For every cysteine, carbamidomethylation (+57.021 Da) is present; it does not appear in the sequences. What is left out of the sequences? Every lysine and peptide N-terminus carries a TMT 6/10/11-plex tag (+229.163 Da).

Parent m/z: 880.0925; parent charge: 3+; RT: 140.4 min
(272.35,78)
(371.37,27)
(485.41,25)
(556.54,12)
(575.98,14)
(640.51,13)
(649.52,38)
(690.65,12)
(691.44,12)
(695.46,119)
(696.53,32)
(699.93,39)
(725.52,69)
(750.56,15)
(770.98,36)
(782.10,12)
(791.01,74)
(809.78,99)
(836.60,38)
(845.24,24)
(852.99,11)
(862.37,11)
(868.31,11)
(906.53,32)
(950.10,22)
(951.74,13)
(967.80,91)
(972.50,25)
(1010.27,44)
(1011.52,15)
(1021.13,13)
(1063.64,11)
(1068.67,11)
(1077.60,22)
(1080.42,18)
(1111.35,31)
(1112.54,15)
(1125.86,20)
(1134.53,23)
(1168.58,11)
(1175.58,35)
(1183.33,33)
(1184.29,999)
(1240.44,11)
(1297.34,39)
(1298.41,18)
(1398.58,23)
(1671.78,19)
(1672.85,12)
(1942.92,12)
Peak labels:
ion	m/z
y2	272.35
y3	371.37
y4	485.41
y6	695.46
y7	809.78
y9	967.80
b7	1111.35
b8	1168.58
b9²⁺	649.52
b10	1398.58
b10²⁺	699.93
b12	1671.78
b12²⁺	836.60
b15²⁺	972.50
b17²⁺	1077.60
b18²⁺	1134.53
b19²⁺	1184.29
b11-H2O²⁺	770.98
b14-H2O²⁺	906.53
y6 M+1	696.53
b7 M+1	1112.54
b12 M+1	1672.85
Peptide candidates: {"VFCNMETGETCISANPLNVPR": "99%"}
Mods: only the fixed ones
Molecular formula: C108[13C]4H181N30[15N]O36S3
Monoisotopic mass: 2637.2552 Da
Intensity explained: 75%
From protein: Collagen alpha-1(III) chain (COL3A1, P02461)
Position in protein: 1292-1312
Order not fixed by the main ion series: V1-T7, C11-I12, S13-A14, P16-L17, P20-R21

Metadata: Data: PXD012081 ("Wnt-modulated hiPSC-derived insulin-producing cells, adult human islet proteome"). The origin of the sample is Homo sapiens. The sample: run type: fraction series; material: hiPSC-derived pancreatic endocrine cells and adult pancreatic islets (mixed in TMT pool); extract: basic pH reversed-phase peptide fraction. Protease used: trypsin. Acquired on Orbitrap Fusion with CID. Expect fragment mass errors of up to 0.5 m/z.